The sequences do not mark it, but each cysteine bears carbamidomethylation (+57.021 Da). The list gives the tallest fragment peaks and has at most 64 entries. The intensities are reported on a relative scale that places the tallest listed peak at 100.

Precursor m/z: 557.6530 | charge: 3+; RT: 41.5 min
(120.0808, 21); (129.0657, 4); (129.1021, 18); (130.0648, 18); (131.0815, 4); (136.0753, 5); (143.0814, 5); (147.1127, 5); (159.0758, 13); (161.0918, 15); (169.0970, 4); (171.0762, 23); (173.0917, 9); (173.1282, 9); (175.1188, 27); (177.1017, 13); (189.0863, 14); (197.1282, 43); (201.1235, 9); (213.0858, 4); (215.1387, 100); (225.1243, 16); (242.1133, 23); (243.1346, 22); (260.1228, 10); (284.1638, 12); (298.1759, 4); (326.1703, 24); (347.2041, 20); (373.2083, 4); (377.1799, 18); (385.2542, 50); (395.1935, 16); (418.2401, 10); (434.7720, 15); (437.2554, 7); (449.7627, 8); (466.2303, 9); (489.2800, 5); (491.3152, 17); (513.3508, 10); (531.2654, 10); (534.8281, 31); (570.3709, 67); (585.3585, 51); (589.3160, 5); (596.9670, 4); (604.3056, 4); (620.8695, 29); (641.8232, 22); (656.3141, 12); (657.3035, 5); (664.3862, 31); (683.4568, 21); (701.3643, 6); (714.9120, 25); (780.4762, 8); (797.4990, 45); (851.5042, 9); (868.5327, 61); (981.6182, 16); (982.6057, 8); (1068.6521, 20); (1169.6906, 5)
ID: ELTSATSLANLGKPLR
Estimated confidence: 99%
Molecular formula: C72H127N21O24 | Share of listed intensity explained: 72% | Bonds covered: 13 of 15 | Neutral mass: 1669.937 Da | Order taken from the database: E1-L2, P14-L15
Assigned peaks: 131.0815 (internal SA-CO), 159.0758 (internal SA), 161.0918 (internal TS-CO), 171.0762 (internal TS-H2O), 173.0917 (internal AT), 173.1282 (internal SL-CO), 175.1188 (y1), 189.0863 (internal TS), 201.1235 (internal SL), 215.1387 (a2), 225.1243 (b2-H2O), 242.1133 (internal TSA-H2O), 243.1346 (b2), 260.1228 (internal TSA), 326.1703 (b3-H2O), 373.2083 (internal LTSA), 385.2542 (y3), 434.7720 (y8(2+)), 491.3152 (y9(2+)), 513.3508 (y4), 534.8281 (y10(2+)), 570.3709 (y5), 585.3585 (y11(2+)), 620.8695 (y12(2+)), 664.3862 (y13(2+)), 683.4568 (y6), 714.9120 (y14(2+)), 780.4762 (y7-NH3), 797.4990 (y7), 851.5042 (y8-NH3), 868.5327 (y8), 981.6182 (y9), 1068.6521 (y10), 1169.6906 (y11)

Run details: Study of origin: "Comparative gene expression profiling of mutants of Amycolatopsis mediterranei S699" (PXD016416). Species of origin: Amycolatopsis mediterranei S699. Sample details: material: cells. Protein digestion was performed with trypsin. Measured on Q Exactive.